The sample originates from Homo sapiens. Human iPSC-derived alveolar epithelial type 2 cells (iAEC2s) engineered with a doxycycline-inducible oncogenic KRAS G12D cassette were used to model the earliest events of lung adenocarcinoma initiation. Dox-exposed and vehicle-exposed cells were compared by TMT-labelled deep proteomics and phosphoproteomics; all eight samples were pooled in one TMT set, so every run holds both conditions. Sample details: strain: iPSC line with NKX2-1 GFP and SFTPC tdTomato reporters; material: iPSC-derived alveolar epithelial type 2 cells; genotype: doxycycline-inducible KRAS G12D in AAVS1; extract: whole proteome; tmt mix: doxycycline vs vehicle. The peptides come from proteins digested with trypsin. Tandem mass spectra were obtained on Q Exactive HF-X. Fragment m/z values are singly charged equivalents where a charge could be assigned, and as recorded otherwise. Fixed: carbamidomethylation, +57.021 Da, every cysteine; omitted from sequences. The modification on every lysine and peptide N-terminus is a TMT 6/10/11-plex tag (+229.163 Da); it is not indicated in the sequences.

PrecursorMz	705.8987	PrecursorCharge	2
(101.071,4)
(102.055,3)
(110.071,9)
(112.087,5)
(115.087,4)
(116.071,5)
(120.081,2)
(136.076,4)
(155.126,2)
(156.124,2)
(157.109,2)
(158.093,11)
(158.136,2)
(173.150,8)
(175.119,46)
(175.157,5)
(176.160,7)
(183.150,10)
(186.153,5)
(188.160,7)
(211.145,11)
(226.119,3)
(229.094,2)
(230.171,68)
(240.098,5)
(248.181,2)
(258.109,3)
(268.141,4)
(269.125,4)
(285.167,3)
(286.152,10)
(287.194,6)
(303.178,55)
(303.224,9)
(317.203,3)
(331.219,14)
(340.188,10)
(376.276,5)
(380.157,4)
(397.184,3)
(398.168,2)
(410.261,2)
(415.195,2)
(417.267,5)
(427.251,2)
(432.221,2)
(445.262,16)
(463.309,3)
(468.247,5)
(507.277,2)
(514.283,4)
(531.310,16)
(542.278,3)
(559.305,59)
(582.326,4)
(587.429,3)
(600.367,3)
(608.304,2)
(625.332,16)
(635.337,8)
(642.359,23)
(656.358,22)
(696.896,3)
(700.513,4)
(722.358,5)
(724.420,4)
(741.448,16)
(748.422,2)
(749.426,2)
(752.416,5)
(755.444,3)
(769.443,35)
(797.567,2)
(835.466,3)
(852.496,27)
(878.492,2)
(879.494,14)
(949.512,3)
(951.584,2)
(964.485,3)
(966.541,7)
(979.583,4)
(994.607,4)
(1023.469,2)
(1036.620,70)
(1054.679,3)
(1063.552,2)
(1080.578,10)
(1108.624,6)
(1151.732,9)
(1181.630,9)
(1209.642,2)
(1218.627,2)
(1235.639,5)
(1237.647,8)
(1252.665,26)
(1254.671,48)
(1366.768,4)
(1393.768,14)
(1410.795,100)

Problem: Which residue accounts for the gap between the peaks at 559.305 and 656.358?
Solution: Delta = 97.053; match: proline (P) (residue mass 97.053).

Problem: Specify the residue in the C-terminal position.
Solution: Arginine (R).

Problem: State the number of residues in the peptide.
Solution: Its length is 10 residues.

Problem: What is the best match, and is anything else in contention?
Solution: TNNPLPLEQR [99%]

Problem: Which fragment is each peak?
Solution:
  101.071 Imm-Q
  102.055 Imm-E
  112.087 Imm-R-NH3
  157.109 y1-H2O
  158.093 y1-NH3
  175.119 y1
  183.150 int PL-CO
  211.145 int PL
  229.094 int NN
  230.171 cleaved tag
  240.098 int EQ-H2O
  258.109 int EQ
  285.167 y2-H2O
  286.152 y2-NH3
  303.178 y2
  303.224 a1
  331.219 b1
  340.188 int PLE
  415.195 y3-NH3
  417.267 a2
  427.251 b2-H2O
  432.221 y3
  445.262 b2
  468.247 int PLEQ
  531.310 a3
  542.278 b3-NH3
  559.305 b3
  625.332 y5-NH3
  642.359 y5
  656.358 b4
  696.896 precursor-H2O++
  741.448 a5
  752.416 b5-NH3
  755.444 y6
  769.443 b5
  835.466 y7-NH3
  852.496 y7
  949.512 y8-NH3
  951.584 a7
  966.541 y8
  979.583 b7
  1063.552 y9-NH3
  1080.578 y9
  1108.624 b8
  1410.795 precursor

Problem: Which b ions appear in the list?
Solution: b1, b2, b3, b4, b5, b7 and b8.

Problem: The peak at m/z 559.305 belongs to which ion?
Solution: Peak at m/z 559.305, assigned b3: the first 3 residues (TNN), charge 1+.